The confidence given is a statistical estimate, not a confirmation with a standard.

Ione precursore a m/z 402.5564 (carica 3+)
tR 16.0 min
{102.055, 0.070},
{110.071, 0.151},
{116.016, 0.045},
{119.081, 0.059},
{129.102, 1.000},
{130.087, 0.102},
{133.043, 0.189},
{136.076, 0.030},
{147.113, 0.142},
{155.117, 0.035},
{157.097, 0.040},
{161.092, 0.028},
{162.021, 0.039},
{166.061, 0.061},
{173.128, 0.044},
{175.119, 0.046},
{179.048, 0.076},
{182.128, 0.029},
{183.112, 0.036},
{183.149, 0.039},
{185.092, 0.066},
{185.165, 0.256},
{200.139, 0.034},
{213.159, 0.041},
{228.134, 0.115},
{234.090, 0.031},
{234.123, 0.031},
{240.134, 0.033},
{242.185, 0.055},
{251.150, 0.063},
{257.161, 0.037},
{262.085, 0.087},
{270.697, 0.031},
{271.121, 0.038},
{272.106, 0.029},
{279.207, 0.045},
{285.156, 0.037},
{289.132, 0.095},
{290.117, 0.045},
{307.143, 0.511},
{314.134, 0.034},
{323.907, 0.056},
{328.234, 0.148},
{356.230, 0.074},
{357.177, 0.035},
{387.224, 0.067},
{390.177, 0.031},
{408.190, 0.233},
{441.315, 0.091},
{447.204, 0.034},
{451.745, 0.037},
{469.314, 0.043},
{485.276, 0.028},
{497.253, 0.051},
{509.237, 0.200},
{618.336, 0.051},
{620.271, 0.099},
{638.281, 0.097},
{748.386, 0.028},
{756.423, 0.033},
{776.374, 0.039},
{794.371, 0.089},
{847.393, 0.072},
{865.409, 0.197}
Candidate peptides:
1. VIKAGVETTC[+57.0215]K	very high
Modifications: carbamidomethylation on C10
Formula: C51H92N14O17S
Calculated mass: 1204.6486 Da
Precursor mass error: -1.0 ppm
Share of listed intensity explained: 67%
Precursor neutral mass: 1204.647 Da
Annotated peaks:
y1+	147.113
y2+	307.143
y3+	408.190
y4+	509.237
y5+	638.281
y7+	794.371
y8+	865.409
y9++	497.253
b2+	213.159
b5+	469.314
y1-H2O+	129.102
y1-NH3+	130.087
y2-H2O+	289.132
y2-NH3+	290.117
y3-H2O+	390.177
y5-H2O+	620.271
y8-H2O+	847.393
a2+	185.165
a5+	441.315
internal AGV	228.134
internal KAG	257.161
internal KAGV	356.230
internal AGVE	357.177
immonium E	102.055
immonium C(cam)	133.043

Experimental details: The method of fragmentation was HCD. Sample: chemically synthesised peptides.